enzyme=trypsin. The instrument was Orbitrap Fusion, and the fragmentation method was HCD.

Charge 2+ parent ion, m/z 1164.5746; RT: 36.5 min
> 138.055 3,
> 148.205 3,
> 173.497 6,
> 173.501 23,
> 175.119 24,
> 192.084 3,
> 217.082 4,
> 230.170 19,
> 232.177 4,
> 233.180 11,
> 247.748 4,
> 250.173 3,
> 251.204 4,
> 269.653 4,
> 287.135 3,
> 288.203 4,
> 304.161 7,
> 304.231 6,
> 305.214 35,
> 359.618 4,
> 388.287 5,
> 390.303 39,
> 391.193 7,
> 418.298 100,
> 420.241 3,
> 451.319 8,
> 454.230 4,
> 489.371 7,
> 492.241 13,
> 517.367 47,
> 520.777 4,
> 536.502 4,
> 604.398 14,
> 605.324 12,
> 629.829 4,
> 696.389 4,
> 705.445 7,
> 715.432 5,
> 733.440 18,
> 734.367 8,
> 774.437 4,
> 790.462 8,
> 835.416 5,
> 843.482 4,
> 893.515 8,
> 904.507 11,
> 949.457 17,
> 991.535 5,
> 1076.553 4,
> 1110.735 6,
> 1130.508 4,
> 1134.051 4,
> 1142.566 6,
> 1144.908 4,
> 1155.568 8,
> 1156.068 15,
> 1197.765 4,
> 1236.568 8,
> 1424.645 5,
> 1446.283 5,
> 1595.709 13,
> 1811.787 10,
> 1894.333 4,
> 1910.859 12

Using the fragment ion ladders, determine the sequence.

Given a precursor m/z of 1164.5746 and a charge of 2+, the neutral mass equals 2327.135 Da.

From the C-terminus, the y series, with water plus one proton (19.018) as its origin:
y1 175.119: +156.101 = R
y2 304.161: +129.042 = E
y3 391.193: +87.032 = S
y4 492.241: +101.048 = T
y5 605.324: +113.083 = L/I
y6 734.367: +129.043 = E
y7 835.416: +101.049 = T
y8 949.457: +114.041 = N
y? 1236.568: +287.111 = perhaps T + W (order unknown)
y? 1424.645: +188.077 = perhaps G + M, or S + T (order unknown)
y? 1595.709: +171.064 = perhaps G + N (order unknown)
y? 1811.787: +216.078 = perhaps D + T, or E + S (order unknown)
y? 1910.859: +99.072 = V
Delta mass, final y ion to intact peptide (MH+): 417.28 = L/I with the terminal +304.21

b-ion ladder, read starting at the N-terminus, from a single proton (1.007):
b1 418.298: +417.291 = L/I with the terminal +304.21
b2 517.367: +99.069 = V
b3 604.398: +87.031 = S
b4 733.440: +129.042 = E
b5 790.462: +57.022 = G
b6 904.507: +114.045 = N
b7 991.535: +87.028 = S

Between the cleavages of b 991.535 and y 1236.568, by the precursor mass: 101.05 = T

Combined: [TMTpro]-LVSEGNST<gap 287.111>NTELTSER. These steps give only the mass of each gap. Any L could be I.

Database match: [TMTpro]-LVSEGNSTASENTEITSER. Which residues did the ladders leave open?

Gap 287.111 -> ASE (287.112)
Peptide mass: 2327.141 Da (calculated).

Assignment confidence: secure, 99%
Marked peaks: 418.30 is b1, 517.37 is b2, 390.30 is a1, 305.21 is intact tag, 175.12 is y1, 733.44 is b4, 949.46 is y8, 1156.07 is p-NH3 2+, 604.40 is b3, 1595.71 is y15, 492.24 is y4, 605.32 is y5, 1910.86 is y18, 904.51 is b6, 1811.79 is y17, 734.37 is y6, 790.46 is b5, 1155.57 is p-H2O 2+, 1236.57 is y11, 391.19 is y3, 489.37 is a2, 705.45 is a4, 304.16 is y2, 715.43 is b4-H2O, 991.54 is b7, 1424.65 is y13, 835.42 is y7, 217.08 is int(SE), 287.14 is y2-NH3